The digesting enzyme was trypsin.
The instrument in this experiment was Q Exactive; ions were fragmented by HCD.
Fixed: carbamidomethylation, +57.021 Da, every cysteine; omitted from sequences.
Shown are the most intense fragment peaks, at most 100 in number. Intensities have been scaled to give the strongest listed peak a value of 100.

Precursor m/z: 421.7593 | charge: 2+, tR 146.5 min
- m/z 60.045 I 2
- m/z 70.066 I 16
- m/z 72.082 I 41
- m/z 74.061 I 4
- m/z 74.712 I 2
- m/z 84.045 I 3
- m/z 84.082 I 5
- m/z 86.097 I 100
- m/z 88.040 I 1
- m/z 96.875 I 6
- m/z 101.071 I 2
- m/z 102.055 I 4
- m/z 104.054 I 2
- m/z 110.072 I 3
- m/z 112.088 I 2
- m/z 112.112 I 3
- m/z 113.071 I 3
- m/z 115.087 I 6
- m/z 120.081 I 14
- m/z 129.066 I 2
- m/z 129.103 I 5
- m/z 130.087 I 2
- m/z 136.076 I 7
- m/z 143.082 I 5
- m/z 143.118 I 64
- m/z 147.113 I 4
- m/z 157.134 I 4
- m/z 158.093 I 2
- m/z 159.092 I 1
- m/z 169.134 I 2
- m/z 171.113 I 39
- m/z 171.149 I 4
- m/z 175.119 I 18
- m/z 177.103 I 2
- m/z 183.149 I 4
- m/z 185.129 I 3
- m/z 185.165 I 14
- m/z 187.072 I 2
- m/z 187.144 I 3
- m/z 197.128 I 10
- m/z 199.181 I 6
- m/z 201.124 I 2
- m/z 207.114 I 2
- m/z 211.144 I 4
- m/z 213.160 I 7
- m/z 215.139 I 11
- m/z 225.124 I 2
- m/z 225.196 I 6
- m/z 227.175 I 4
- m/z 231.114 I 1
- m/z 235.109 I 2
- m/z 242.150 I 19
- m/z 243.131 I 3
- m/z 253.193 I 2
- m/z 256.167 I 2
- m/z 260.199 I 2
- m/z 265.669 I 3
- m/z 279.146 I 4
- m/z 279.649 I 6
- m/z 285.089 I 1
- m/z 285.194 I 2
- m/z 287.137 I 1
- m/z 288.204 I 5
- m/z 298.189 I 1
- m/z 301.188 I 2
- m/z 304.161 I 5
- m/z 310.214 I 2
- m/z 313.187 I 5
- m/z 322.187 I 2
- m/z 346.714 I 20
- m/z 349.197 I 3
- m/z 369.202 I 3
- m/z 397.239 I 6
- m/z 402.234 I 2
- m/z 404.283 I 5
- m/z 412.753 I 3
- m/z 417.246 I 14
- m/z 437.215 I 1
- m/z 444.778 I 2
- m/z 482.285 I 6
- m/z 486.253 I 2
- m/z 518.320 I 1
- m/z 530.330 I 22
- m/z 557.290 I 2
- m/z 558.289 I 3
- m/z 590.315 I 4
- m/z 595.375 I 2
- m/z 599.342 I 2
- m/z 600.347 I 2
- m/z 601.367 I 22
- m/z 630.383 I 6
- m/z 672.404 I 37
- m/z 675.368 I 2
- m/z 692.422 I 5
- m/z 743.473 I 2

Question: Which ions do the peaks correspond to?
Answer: E-H2O immonium 84.045 | L/I immonium 86.097 | E immonium 102.055 | R-NH3 immonium 112.088 | internal-AA-CO 115.087 | internal-AA 143.082 | a2 143.118 | internal-LA-CO 157.134 | y1-NH3 158.093 | b2 171.113 | y1 175.119 | internal-LA 185.129 | internal-LL-CO 199.181 | internal-LL 227.175 | b3 242.150 | internal-LAA 256.167 | y4(2+) 265.669 | a4 285.194 | y2-NH3 287.137 | y5(2+) 301.188 | y2 304.161 | b4 313.187 | prec-H2O(2+) 412.753 | y3 417.246 | y4 530.330 | y5 601.367 | y6 672.404

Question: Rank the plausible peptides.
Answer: GLAALLER
Assignment confidence: high

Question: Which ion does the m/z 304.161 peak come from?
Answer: The signal at m/z 304.161 corresponds to y2, namely the last 2 residues (ER), charge 1+.

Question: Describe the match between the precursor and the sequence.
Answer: Compared with the calculated m/z (421.7584), the error amounts to +2.2 ppm.

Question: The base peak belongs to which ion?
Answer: The m/z 86.097 peak is L/I immonium, meaning the immonium ion of leucine or isoleucine.

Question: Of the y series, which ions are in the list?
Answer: y1, y2, y3, y4, y5 and y6.